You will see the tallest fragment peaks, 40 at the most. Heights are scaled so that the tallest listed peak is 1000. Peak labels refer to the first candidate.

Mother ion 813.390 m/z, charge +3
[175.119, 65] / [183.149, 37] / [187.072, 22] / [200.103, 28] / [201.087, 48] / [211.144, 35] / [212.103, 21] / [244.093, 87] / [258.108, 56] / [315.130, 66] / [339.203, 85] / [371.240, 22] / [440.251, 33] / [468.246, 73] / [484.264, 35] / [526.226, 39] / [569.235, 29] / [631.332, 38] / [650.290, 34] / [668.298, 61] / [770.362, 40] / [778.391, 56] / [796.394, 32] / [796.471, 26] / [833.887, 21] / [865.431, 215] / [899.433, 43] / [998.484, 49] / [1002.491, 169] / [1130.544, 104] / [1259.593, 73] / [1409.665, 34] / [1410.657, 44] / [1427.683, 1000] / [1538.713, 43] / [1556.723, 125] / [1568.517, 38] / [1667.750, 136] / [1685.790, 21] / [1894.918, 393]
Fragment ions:
175.12 y1+ +R
484.26 y4+ +THA
631.33 y5+ +F
778.39 y6+ +F
865.43 y7+ +S
1002.49 y8+ +H
1130.54 y9+ +Q
1259.59 y10+ +E
1427.68 y12+ +PA
1556.72 y13+ +E
899.43 y15++ +LQ
1894.92 y16+ +P
998.48 y17++ +T
244.09 b3+ +GGE
315.13 b4+ +A
1409.67 y12-H2O+
1410.66 y12-NH3+
1538.71 y13-H2O+
1667.75 y14-NH3+
833.89 y14-H2O++
526.23 b6-H2O+
183.15 int. PL-CO
187.07 int. GE
200.10 int. AQ
201.09 int. EA
211.14 int. PL
258.11 int. QE
339.20 int. PLQ
440.25 int. QTPL
468.25 int. PLQE
650.29 int. PAEQHS
Shortlist:
  GGEAQTPLQEPAEQHSFFTHAR (almost certain)
Modifications: none | Calculated mass: 2437.1411 Da | Explained intensity: 92% | Cleavages seen: 15 of 21 | Residues the ladder does not order: G1-E3, L8-Q9, P11-A12, T19-A21

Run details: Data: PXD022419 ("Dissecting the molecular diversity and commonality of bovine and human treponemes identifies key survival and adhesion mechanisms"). Conditions of this sample: organism: Treponema phagedenis; material: cell pellet. Protease: trypsin. Analysis was carried out on Q Exactive.